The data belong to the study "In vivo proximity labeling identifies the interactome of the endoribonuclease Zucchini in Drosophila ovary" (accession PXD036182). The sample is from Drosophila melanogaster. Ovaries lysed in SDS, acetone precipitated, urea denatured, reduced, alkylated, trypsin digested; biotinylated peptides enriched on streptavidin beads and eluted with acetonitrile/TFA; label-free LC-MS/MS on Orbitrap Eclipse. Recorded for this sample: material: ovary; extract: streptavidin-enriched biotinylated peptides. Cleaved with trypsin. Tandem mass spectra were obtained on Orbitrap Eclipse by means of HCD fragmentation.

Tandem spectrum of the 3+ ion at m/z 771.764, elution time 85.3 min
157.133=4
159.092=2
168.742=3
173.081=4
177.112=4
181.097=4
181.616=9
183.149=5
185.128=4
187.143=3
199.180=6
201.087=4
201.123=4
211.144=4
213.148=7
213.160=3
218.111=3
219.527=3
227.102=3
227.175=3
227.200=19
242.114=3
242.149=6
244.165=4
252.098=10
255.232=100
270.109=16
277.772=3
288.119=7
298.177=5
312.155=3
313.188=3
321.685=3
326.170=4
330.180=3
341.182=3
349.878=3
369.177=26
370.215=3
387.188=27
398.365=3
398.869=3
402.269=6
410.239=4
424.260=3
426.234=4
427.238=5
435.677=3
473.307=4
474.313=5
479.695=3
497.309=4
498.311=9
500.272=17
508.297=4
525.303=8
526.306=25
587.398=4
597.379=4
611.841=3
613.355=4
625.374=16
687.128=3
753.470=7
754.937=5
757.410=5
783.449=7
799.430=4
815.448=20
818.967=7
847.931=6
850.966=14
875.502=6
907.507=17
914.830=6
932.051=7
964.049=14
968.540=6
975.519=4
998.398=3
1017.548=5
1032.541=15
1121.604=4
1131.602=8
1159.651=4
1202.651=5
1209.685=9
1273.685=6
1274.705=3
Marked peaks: 757.41 -> y6+ | 975.52 -> y8+ | 1032.54 -> y9+ | 1131.60 -> y10+ | 1202.65 -> y11+ | 1273.69 -> y12+ | 815.45 -> y16++ | 850.97 -> y17++ | 907.51 -> y18++ | 964.05 -> y19++ | 201.09 -> b2+ | 288.12 -> b3+ | 387.19 -> b4+ | 500.27 -> b5+ | 613.36 -> b6+ | 508.30 -> y4-CH4SO+ | 968.54 -> y9-CH4SO+ | 1209.69 -> y12-CH4SO+ | 783.45 -> y16-CH4SO++ | 818.97 -> y17-CH4SO++ | 932.05 -> y19-CH4SO++ | 270.11 -> b3-H2O+ | 369.18 -> b4-H2O+ | 242.15 -> internal LAG
Peptide call: [Acetyl]-ASSVILAGLSVAAVGFAGKHLM[Oxidation]R (confidence 99%)
Mods: acetylation on the N-terminus and oxidation on M22
Molecular formula: C103H173N29O29S
Matched intensity: 38%
Observed mass: 2312.270 Da
Order not shown by the fragments: A1-S2, G8-V11, F16-A17, G18-R23